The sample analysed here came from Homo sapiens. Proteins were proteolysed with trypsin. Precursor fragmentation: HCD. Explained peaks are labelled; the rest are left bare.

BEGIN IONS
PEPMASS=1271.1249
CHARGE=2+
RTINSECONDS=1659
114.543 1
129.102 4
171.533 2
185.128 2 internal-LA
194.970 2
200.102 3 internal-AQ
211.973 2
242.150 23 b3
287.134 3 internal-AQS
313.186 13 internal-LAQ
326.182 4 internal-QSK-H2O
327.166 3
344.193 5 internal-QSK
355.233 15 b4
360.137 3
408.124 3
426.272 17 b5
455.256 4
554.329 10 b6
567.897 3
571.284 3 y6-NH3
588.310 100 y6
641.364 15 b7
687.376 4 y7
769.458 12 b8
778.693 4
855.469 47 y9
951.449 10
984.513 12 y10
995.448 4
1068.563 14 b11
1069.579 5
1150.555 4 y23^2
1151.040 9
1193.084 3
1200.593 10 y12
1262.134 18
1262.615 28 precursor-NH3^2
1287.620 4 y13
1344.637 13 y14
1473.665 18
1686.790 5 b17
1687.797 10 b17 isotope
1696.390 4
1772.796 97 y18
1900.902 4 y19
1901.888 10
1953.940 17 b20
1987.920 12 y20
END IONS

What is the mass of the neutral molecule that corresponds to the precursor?
The neutral mass is 2540.235 Da, from (m/z − 1.00728) × 2.

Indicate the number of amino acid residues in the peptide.
26 residues in total.

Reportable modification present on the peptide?
No.

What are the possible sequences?
AAVLAQSKPSDEGSSEEPAVPSGTAR
How sure: 99%
Other candidates: nothing close